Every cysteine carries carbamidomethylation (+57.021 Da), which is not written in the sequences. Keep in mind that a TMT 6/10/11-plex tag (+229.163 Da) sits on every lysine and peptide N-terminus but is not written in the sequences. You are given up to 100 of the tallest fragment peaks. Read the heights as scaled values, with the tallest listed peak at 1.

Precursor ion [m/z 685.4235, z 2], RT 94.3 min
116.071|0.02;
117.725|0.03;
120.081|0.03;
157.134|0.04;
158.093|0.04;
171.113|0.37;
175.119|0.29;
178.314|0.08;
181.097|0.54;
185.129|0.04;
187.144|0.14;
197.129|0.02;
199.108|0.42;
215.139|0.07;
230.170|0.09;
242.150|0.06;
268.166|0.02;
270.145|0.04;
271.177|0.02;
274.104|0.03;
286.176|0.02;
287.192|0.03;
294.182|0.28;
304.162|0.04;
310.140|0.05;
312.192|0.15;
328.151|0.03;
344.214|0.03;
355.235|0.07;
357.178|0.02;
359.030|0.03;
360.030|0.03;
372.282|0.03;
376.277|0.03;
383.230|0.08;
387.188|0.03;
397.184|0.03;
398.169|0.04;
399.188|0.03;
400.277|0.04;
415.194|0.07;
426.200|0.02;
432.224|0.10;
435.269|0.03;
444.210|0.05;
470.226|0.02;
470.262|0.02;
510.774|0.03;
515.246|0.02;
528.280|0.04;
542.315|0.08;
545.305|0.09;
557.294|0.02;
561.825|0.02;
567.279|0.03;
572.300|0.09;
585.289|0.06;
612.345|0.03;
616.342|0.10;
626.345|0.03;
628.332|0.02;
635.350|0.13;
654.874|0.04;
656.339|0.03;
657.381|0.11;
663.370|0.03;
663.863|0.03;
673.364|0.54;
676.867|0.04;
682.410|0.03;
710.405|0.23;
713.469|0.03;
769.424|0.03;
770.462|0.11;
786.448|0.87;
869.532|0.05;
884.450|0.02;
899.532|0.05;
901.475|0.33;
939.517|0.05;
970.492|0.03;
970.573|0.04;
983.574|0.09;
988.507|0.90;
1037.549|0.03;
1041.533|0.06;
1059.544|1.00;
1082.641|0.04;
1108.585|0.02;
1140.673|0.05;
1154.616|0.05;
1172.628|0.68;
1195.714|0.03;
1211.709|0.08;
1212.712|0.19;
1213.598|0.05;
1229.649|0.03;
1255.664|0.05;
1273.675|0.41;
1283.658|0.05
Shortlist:
* GLAGELVNVLR, 0.90
Modified residues: only the fixed ones
Elemental formula: C58[13C]4H109N16[15N]O17
Error: +2.4 ppm
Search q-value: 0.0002
Residues whose order the peaks leave open: G4-E5
Ion assignments: 175.119 y1 | 713.469 y6 | 899.532 y8 | 970.573 y9 | 287.192 b1 | 400.277 b2 | 657.381 b5 | 770.462 b6 | 869.532 b7 | 983.574 b8 | 1082.641 b9 | 158.093 y1-NH3 | 271.177 y2-NH3 | 372.282 a2 | 230.170 cleaved tag

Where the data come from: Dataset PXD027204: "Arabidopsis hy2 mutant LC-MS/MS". The sample analysed here came from Arabidopsis thaliana. Experimental condition: strain: Col-4; material: seedlings; genotype: wild type; medium: half-strength Murashige and Skoog, 1% sucrose, agar; fraction: 5. The sample was digested using trypsin. Fragmentation was carried out by HCD, with Orbitrap Fusion Lumos as the instrument.